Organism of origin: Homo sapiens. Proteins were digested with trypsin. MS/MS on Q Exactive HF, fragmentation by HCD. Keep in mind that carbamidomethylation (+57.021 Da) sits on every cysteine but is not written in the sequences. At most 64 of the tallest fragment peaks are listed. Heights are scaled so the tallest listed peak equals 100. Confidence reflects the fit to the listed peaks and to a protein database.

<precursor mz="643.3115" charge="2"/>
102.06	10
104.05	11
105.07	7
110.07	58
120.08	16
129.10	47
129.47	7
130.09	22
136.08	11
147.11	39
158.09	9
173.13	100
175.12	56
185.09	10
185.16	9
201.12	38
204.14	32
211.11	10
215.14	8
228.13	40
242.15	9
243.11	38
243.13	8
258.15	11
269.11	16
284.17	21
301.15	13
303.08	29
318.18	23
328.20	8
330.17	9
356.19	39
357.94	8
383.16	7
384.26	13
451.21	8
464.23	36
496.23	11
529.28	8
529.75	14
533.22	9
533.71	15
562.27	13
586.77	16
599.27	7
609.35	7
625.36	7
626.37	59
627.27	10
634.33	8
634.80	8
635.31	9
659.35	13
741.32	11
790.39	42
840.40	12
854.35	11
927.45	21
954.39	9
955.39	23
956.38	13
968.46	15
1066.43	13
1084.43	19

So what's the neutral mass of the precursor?
In daltons, 1284.608, from (m/z − 1.00728) × 2.

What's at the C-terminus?
Lysine, i.e. K.

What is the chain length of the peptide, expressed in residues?
11 amino acid residues.

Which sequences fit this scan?
LNMHMNVQNGK
Confidence: secure
Other possibilities: none

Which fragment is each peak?
Imm-M	104.05
Imm-H	110.07
y1-H2O	129.10
y1-NH3	130.09
y1	147.11
y2	204.14
b2-NH3	211.11
b2	228.13
y3-NH3	301.15
y3	318.18
y8^2	464.23
b4	496.23
y9^2	529.75
y10^2	586.77
b5	627.27
precursor-NH3^2	634.80
precursor-NH3^2 M+1	635.31
y6	659.35
b6	741.32
y7	790.39
b7	840.40
y8	927.45
b8	968.46

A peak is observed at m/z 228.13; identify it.
That's b2 at m/z 228.13, in other words the first 2 residues (LN), charge 1+.

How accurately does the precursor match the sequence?
The error is +1.3 ppm relative to the theoretical m/z of 643.3106.

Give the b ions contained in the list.
b2, b4, b5, b6, b7 and b8.